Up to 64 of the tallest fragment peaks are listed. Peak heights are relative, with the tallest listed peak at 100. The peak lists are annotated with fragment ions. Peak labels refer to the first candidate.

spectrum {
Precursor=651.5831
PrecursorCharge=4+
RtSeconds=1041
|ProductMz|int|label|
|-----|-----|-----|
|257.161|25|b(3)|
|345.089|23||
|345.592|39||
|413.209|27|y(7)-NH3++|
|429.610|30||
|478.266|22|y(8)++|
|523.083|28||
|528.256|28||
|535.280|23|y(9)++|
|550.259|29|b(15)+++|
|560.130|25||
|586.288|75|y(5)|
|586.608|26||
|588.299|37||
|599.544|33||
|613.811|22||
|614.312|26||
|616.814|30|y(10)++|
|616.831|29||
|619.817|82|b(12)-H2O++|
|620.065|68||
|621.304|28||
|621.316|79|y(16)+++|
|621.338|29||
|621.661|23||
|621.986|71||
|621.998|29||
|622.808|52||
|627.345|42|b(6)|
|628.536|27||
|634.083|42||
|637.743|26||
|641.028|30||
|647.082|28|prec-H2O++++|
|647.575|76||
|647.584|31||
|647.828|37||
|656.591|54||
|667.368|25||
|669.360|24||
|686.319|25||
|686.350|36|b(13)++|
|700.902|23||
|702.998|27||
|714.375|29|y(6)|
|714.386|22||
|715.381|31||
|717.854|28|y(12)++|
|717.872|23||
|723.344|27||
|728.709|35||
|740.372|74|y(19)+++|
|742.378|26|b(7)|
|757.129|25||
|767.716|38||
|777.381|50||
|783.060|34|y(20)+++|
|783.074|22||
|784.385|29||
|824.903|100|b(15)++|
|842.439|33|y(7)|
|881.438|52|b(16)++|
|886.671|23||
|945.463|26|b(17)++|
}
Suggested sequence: AGKQLEDGRTLSDYNIQKESTLH
Confidence in the match: 0.98
Competing matches: none close
Molecular formula: C110H179N33O40 | Backbone bonds with an ion: 11 of 22 | Residues the ladder does not order: A1-K3, L5-E6, G8-L11, S12-D13, E19-H23

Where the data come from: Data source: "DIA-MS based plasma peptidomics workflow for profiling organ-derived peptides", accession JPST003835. Biological source: Mus musculus. Conditions of this sample: material: cerebellum; extract: endogenous peptide extract. Take into account that no protease digestion was applied to these peptides. MS instrument: timsTOF HT.